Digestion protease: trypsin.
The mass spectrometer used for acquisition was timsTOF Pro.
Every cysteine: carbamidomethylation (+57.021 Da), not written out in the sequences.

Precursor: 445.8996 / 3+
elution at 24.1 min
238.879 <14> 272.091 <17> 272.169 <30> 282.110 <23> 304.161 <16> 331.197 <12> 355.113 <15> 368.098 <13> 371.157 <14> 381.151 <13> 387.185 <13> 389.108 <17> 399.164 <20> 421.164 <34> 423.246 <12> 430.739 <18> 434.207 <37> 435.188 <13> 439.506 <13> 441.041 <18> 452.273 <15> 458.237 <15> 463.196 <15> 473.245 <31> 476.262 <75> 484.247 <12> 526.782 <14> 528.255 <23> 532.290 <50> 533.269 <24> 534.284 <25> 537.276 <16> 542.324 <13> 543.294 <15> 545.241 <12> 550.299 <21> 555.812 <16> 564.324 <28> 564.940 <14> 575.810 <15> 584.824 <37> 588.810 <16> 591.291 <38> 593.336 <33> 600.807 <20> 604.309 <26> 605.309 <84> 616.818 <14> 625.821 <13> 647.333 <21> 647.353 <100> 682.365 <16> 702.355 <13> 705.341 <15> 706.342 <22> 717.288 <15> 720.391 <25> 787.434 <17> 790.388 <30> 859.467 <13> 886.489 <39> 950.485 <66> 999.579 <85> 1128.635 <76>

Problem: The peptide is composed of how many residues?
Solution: Number of residues: 11.

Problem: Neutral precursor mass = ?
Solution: 1334.677 Da [(m/z − 1.00728) × 3].

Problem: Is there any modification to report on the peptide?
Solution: Yes. Modification(s): oxidation on M5.

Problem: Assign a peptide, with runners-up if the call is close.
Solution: SGQLM(+15.99)RPVFER [95%]

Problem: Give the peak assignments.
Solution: y5 = 647.35, y8-64 = 999.58, y7 = 950.49, y8^2+ = 532.29, y7-64 = 886.49, y3-17 = 434.21, y4-17 = 533.27, y4 = 550.30, y2 = 304.16